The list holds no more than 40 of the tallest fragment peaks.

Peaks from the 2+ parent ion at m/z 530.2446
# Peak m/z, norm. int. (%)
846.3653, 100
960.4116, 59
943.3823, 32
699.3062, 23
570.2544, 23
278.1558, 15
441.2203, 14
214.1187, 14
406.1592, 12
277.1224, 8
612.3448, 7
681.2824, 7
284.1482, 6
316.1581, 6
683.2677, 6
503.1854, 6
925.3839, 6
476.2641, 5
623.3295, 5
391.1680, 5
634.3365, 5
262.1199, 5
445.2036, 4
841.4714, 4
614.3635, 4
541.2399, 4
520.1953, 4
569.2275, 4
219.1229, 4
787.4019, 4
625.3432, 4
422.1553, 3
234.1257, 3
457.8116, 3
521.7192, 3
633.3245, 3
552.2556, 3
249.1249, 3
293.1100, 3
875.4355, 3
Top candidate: VNFEEYMK
Reliability: secure
PTMs: none
Chemical formula: C48H70N10O15S
Calculated mass: 1058.4743 Da
Precursor mass error: +0.3 ppm
Explained intensity: 75%
Bonds covered: 6 of 7
Protein's organism: Oncorhynchus mykiss
Peak assignments:
- 278.1558: y(2)
- 441.2203: y(3)
- 570.2544: y(4)
- 699.3062: y(5)
- 846.3653: y(6)
- 960.4116: y(7)
- 214.1187: b(2)
- 552.2556: y(4)-H2O
- 277.1224: y(4)-NH3++
- 681.2824: y(5)-H2O
- 943.3823: y(7)-NH3
- 234.1257: NF-CO internal
- 262.1199: NF internal
- 406.1592: FEE internal
- 422.1553: EEY internal
- 569.2275: FEEY internal

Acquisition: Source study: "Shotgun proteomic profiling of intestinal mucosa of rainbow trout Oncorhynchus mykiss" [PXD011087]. The sample derives from Oncorhynchus mykiss. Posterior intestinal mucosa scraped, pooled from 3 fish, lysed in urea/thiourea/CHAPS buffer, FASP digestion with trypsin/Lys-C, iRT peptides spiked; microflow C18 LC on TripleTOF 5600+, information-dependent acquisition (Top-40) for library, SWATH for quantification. Conditions of this sample: material: posterior intestinal mucosa; treatment: mock exposure (sterile tryptic soya broth); time: 3 days post exposure; extract: FASP tryptic digest. Protein digestion was performed with trypsin. Instrument used: TripleTOF 5600.